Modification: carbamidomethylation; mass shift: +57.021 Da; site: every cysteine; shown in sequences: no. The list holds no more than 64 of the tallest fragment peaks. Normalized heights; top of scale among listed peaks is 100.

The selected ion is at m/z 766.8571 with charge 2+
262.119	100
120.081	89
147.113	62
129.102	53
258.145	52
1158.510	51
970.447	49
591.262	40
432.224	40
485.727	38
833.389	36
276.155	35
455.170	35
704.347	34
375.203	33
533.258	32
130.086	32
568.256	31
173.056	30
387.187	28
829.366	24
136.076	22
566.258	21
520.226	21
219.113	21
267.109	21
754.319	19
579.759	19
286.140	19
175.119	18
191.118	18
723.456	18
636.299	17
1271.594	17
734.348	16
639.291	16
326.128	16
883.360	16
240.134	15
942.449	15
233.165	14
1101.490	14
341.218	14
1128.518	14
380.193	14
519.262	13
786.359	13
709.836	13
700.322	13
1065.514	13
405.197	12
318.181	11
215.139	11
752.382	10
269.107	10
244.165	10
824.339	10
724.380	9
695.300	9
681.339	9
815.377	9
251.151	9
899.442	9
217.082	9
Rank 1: (carb)-AFLGMHEIADEEK (almost certain)
Modified residues: carbamylation on the N-terminus | Cleavages seen: 12 of 12 | Precursor neutral mass: 1531.700 Da
Assignments: y1 at 147.11, y2 at 276.16, y3 at 405.20, y4 at 520.23, y5 at 591.26, y6 at 704.35, y7 at 833.39, y8 at 970.45, y8^2 at 485.73, y9 at 1101.49, y10 at 1158.51, y10^2 at 579.76, y11 at 1271.59, y11^2 at 636.30, y12^2 at 709.84, b2 at 262.12, b3 at 375.20, b4 at 432.22, b6 at 700.32, b7 at 829.37, b8 at 942.45, b10 at 1128.52, y1-H2O at 129.10, y1-NH3 at 130.09, y2-H2O at 258.15, y3-H2O at 387.19, y7-H2O at 815.38, HE internal at 267.11, MH internal at 269.11, FLG internal at 318.18, GMH internal at 326.13, HEI internal at 380.19, GMHE internal at 455.17, Imm-F at 120.08

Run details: Derived from Homo sapiens. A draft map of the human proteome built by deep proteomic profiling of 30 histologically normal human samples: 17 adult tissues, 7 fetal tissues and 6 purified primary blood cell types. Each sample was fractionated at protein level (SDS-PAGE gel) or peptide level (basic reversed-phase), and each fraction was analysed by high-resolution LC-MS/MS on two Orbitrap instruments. The method of fragmentation was HCD.